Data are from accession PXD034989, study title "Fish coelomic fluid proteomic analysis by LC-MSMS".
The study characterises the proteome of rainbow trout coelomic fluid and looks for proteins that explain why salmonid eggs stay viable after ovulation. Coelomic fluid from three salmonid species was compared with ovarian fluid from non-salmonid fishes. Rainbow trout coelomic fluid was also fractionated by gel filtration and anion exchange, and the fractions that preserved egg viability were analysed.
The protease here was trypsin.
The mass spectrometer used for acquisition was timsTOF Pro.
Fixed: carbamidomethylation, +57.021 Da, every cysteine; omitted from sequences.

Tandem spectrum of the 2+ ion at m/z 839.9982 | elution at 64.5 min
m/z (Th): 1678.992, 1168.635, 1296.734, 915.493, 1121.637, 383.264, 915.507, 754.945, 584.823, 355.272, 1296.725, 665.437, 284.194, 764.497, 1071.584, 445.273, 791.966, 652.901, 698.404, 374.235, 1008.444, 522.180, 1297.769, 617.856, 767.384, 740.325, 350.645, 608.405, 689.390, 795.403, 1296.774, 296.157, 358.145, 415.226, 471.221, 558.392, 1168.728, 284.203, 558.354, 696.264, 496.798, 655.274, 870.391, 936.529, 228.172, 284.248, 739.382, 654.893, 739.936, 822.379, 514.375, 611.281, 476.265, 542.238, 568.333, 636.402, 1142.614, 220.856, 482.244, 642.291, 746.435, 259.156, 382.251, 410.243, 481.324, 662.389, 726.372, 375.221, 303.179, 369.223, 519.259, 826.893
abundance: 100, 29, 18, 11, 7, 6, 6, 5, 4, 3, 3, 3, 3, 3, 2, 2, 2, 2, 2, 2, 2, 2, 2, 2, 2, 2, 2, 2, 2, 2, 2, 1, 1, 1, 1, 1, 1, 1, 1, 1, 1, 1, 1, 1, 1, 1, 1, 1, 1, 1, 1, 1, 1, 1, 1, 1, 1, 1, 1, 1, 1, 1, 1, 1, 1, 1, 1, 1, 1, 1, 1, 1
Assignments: 374.235: y3 +LNK, 445.273: y4 +A, 558.354: y5 +I, 915.493: y8 +PME, 1071.584: y10 +GV, 1168.635: y11 +P, 584.823: y11++, 1296.734: y12 +K, 698.404: y13++ +V, 754.945: y14++ +I, 284.194: b3 +VAI, 383.264: b4 +V, 608.405: b6 +KP, 665.437: b7 +G, 764.497: b8 +V, 496.798: b10++ +PM, 1121.637: b11 +E, 617.856: b12++ +I, 689.390: y13-H2O++, 746.435: y14-NH3++, 355.272: a4, 1678.992: p, 482.244: PGVPM internal, 611.281: PGVPME internal
Shortlist:
- VAIVKPGVPMEIALNK (confidence 99%)
Formula: C77H135N19O20S | Monoisotopic mass: 1677.9851 Da | Mass error: -2.0 ppm | Bonds covered: 11 of 15 | Measured neutral mass: 1677.982 Da | Order not fixed by the main ion series: V1-A2, P9-M10, L14-K16